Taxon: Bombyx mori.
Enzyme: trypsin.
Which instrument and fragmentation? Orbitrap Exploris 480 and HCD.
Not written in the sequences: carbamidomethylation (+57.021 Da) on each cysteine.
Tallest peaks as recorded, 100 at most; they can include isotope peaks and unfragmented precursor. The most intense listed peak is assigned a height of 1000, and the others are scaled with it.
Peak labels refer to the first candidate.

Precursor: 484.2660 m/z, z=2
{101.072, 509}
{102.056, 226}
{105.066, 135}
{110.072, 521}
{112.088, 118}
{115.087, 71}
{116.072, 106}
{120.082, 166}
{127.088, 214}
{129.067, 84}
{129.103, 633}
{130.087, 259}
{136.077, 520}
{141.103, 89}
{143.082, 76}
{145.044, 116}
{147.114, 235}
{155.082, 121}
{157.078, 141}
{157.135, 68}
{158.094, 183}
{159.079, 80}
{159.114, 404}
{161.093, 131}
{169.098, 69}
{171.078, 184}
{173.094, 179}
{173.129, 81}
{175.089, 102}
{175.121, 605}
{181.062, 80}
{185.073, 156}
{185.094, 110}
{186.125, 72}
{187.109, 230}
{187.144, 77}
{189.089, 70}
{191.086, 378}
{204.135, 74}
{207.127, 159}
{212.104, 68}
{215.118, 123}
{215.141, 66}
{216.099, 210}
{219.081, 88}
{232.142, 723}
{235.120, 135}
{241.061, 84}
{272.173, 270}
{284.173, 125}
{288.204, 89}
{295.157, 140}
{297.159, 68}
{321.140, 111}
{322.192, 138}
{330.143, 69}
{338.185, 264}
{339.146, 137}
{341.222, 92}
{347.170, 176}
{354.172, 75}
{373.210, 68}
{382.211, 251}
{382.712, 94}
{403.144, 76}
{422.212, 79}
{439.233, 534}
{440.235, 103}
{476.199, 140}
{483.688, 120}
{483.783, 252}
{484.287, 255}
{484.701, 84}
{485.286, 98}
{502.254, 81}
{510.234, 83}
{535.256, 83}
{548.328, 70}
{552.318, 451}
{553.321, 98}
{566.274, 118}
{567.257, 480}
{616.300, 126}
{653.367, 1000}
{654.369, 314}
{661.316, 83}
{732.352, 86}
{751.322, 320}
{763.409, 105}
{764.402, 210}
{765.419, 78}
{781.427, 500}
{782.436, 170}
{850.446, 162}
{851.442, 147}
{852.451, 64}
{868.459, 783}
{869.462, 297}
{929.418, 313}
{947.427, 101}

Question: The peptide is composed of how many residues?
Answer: Number of residues: 8.

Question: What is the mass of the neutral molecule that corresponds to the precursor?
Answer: 966.517 Da, found by subtracting 1.00728 from the m/z and multiplying the difference by 2.

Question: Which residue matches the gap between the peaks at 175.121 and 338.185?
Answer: They sit 163.064 apart, and that matches tyrosine (Y) (residue mass 163.063).

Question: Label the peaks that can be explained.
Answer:
ion	m/z
y1	175.121
y2	338.185
y3	439.233
y4	552.318
y5	653.367
y6	781.427
y7	868.459
b2	187.109
y1-NH3	158.094
y3-NH3	422.212
y6-H2O	763.409
y6-NH3	764.402
y6-H2O^2+	382.211
y7-H2O	850.446
b2-H2O	169.098
b3-H2O	297.159
a2	159.114
Imm-Q	101.072
Imm-R-NH3	112.088
Imm-Y	136.077
y6-H2O^2+ isotope	382.712
y3 isotope	440.235
y4 isotope	553.321
y5 isotope	654.369
y6 isotope	782.436
y7-H2O isotope	851.442
y7-H2O 2nd isotope	852.451
y7 isotope	869.462

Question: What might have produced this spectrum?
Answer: VSQTITYR
Confidence: 99%